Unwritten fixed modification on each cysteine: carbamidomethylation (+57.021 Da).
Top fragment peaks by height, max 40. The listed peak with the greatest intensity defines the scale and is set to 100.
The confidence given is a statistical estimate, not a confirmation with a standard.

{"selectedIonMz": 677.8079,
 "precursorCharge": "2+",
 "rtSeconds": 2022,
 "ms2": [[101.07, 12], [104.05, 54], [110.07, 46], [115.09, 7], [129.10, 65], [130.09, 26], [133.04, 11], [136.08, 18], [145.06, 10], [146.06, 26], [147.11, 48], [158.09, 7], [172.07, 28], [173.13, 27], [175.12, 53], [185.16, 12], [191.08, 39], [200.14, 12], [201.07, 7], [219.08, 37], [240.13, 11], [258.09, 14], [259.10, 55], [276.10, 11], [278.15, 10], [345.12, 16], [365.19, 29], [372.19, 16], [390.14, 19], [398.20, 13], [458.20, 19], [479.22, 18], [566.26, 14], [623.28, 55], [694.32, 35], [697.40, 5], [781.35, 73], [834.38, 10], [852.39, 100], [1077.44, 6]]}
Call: MSGNLASAGSNSMK
Estimated confidence: 99%
Other candidates: none
Modifications: none
Chemical formula: C52H91N17O21S2
Calculated mass: 1353.6017 Da
Matched intensity: 72%
Cleavages seen: 12 of 13
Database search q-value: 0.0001
Residues the ladder does not order: M1-S2
Assigned peaks: y9 852.39; y8 781.35; y1-H2O 129.10; y6 623.28; internal SGN 259.10; immonium M 104.05; y1 147.11; a2 191.08; b2 219.08; y7 694.32; y3 365.19; internal GN 172.07; y1-NH3 130.09; b4 390.14; y4 479.22; internal SGNL 372.19; b3-H2O 258.09; y5 566.26; b3 276.10; internal SG 145.06; y9-H2O 834.38; y2 278.15; b2-H2O 201.07

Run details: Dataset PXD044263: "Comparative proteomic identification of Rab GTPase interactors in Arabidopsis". Sample: Arabidopsis thaliana. Conditions of this sample: strain: Col-0; material: roots; treatment: naphthyl acetic acid; dose: 5 µM; time: 3 days after treatment (17 days growth); medium: 0.3x Murashige and Skoog, 1% sucrose, liquid; extract: anti-GFP co-immunoprecipitation of crosslinked microsomes. Proteins were cut into peptides with trypsin. Acquisition instrument: Q Exactive.